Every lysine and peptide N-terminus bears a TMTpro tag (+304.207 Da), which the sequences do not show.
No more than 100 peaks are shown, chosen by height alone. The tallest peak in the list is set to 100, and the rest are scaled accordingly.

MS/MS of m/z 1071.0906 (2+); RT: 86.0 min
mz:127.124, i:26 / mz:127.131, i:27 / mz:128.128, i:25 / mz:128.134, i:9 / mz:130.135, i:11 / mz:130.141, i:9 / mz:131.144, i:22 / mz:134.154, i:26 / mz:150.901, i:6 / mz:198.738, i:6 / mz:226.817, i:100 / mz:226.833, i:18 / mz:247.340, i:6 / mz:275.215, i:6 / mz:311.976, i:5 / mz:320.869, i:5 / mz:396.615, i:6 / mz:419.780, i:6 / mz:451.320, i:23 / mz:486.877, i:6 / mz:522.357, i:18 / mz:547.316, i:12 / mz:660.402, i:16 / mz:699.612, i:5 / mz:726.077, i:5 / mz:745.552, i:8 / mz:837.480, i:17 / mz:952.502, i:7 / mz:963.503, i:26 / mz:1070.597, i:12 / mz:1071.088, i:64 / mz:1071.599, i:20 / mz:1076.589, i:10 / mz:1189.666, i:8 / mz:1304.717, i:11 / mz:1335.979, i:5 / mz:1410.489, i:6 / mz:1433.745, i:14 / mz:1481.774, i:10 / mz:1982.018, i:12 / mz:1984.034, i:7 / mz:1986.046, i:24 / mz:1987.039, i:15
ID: NQLTSDLLDEWAK
Match probability: 0.99
Lower-ranked matches: none
Modified residues: only the fixed ones; Molecular formula: C83[13C]14H155N19[15N]4O30; Monoisotopic mass: 2140.1661 Da; Precursor error: +0.2 ppm; Explained intensity: 61%; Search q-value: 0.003; Precursor neutral mass: 2140.167 Da; Residues the ladder does not order: N1-Q2, T4-D6
Ion assignments:
| m/z | ion |
|---|---|
| 451.320 | y1 |
| 522.357 | y2 |
| 837.480 | y4 |
| 952.502 | y5 |
| 1481.774 | y10 |
| 547.316 | b2 |
| 660.402 | b3 |
| 963.503 | b6 |
| 1076.589 | b7 |
| 1189.666 | b8 |
| 1304.717 | b9 |
| 1433.745 | b10 |
| 1071.088 | parent²⁺ |
| 127.124 | reporter ion |
| 127.131 | reporter ion |
| 128.128 | reporter ion |
| 128.134 | reporter ion |
| 130.135 | reporter ion |
| 130.141 | reporter ion |
| 131.144 | reporter ion |
| 134.154 | reporter ion |
| 1071.599 | parent²⁺ 13C |

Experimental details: The digestion used trypsin. The instrument was Orbitrap Fusion Lumos.